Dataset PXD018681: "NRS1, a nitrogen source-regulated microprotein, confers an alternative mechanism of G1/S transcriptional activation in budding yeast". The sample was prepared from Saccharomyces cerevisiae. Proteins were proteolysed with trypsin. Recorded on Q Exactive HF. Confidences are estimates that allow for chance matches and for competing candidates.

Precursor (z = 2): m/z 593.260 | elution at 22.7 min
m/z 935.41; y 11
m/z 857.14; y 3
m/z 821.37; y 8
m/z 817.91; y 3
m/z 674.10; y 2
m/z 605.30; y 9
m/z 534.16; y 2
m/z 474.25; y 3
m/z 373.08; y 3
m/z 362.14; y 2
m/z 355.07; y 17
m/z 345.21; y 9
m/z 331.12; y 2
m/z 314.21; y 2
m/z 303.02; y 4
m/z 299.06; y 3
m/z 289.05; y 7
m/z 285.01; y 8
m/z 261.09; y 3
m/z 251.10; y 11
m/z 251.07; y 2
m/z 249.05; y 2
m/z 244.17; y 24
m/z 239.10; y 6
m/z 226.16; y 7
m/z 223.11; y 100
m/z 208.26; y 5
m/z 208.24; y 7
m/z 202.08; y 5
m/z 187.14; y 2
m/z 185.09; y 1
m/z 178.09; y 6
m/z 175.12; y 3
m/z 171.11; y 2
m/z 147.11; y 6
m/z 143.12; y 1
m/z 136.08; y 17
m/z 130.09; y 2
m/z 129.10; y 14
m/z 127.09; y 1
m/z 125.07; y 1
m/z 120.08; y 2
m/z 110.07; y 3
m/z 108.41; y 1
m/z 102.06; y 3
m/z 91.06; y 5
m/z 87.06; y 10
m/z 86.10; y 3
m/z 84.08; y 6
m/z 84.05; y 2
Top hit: SYNSEMETPK - near certain
Calculated monoisotopic mass: 1184.5020 Da; Matched intensity: 71%; Bonds covered: 7 of 9; From protein: F-actin capping regulator BSP1 (BSP1, Q06604); Measured neutral mass: 1184.505 Da
Matched peaks: 147.11 is y1 | 244.17 is y2 | 345.21 is y3 | 474.25 is y4 | 605.30 is y5 | 821.37 is y7 | 935.41 is y8 | 251.10 is b2 | 129.10 is y1-H2O | 130.09 is y1-NH3 | 226.16 is y2-H2O | 223.11 is a2 | 202.08 is int. NS | 261.09 is int. EM | 331.12 is int. NSE | 362.14 is int. MET | 84.05 is immonium E-H2O | 84.08 is immonium K-NH3 | 87.06 is immonium N | 102.06 is immonium E | 136.08 is immonium Y